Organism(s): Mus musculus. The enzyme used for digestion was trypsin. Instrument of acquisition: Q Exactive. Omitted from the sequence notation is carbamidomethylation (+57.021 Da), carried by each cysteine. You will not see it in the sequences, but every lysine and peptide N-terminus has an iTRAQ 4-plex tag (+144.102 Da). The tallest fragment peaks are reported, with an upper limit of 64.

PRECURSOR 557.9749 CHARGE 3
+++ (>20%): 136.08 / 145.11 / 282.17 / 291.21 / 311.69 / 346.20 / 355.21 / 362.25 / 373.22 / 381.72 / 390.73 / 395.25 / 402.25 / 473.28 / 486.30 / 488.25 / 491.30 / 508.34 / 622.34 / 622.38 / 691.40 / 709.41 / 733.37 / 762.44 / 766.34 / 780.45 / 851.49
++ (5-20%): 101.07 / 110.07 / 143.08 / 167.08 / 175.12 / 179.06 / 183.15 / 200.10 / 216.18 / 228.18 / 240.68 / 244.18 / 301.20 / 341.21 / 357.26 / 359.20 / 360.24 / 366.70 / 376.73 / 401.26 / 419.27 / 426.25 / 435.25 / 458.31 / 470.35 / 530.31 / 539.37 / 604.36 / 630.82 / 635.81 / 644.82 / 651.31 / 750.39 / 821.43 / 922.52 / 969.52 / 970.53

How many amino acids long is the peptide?
Its length is 13 residues.

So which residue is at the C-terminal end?
The residue is lysine (K).

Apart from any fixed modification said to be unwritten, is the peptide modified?
No, nothing to report.

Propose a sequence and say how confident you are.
{"HIINSAAAQMEAK": "high, 99%"}

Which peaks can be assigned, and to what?
291.21 is y(1)+, 362.25 is y(2)+, 346.20 is b(5)-H2O++, 491.30 is y(3)+, 622.34 is y(4)+, 355.21 is b(5)++, 395.25 is b(2)+, 691.40 is b(5)-H2O+, 145.11 is whole tag, 508.34 is b(3)+, 473.28 is y(3)-H2O+, 733.37 is y(5)-NH3+, 851.49 is b(7)+, 381.72 is b(6)-H2O++, 282.17 is b(1)+, 762.44 is b(6)-H2O+, 622.38 is b(4)+, 780.45 is b(6)+, 709.41 is b(5)+, 311.69 is b(4)++, 390.73 is b(6)++, 200.10 is AQ internal, 101.07 is immonium Q, 426.25 is b(7)++, 366.70 is y(5)-H2O++, 110.07 is immonium H, 750.39 is y(5)+, 922.52 is b(8)+, 821.43 is y(6)+, 630.82 is y(11)-NH3++, 143.08 is AA internal

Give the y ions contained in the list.
y1, y2, y3, y4, y5 and y6.

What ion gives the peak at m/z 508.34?
Ion b(3)+ is the peak at m/z 508.34: the first 3 residues (HII), charge 1+.

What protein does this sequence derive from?
Maestro heat-like repeat-containing protein family member 1 (Mroh1, E0CZ22), residues 375 to 387.